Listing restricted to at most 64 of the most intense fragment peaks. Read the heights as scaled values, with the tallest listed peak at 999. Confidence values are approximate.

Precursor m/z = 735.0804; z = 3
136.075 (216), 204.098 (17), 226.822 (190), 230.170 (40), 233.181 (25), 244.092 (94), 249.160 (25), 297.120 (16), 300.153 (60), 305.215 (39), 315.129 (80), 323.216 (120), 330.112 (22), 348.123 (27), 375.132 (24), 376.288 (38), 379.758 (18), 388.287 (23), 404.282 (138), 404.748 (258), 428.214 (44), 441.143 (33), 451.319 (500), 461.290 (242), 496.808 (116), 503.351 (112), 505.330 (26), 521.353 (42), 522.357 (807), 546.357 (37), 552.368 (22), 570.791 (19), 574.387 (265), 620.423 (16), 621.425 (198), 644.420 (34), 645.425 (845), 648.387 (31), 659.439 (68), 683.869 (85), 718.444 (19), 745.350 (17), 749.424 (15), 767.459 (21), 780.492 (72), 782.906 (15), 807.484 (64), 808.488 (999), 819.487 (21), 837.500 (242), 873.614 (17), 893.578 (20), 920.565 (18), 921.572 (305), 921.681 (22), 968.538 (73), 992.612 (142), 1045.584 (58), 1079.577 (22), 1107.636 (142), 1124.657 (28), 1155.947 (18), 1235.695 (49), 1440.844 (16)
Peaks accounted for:
ion	m/z
y1 +K(+304.21)	451.32
y2 +A	522.36
y3 +V	621.43
y5 +TD	837.50
y6 +M	968.54
b1 +(+304.21)-V	404.28
b2 +V	503.35
b3 +A	574.39
b4 +A	645.43
b5 +Y	808.49
b6 +L	921.57
b7 +A	992.61
b8 +D	1107.64
b9 +Q	1235.70
y2-NH3	505.33
y4-H2O	718.44
y5-H2O	819.49
y7-NH3	1079.58
a1	376.29
a5	780.49
a6	893.58
int(DQ)	244.09
int(LAD)	300.15
int(ADQ)	315.13
int(MTD-H2O)	330.11
int(MTD)	348.12
int(DQM)	375.13
int(LADQ)	428.21
Y immonium	136.08
tag ion	305.22
Sequence: (+304.21)-VVAAYLADQMTDVAK(+304.21) 99%
Formula: C86[13C]14H165N19[15N]4O29S | Calculated monoisotopic mass: 2202.2215 Da | Error: -1.0 ppm | Bonds covered: 13 of 14 | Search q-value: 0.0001 | Protein: Chemotaxis protein MotB (B9G79_03135, A0A1Z3N583) | Residues: 115-129 | Species: Bdellovibrio bacteriovorus | Observed mass: 2202.219 Da | Order taken from the database: T11-D12

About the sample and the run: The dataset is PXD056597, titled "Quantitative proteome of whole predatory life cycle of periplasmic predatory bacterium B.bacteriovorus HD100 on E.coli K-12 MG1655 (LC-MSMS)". Source organism: Bdellovibrio bacteriovorus HD100. Sample conditions: strain: HD100 and K-12 MG1655; material: cell pellet; genotype: wild type; medium: Ca/HEPES buffer. Proteins were cut into peptides with trypsin. MS/MS acquired on Orbitrap Fusion Lumos.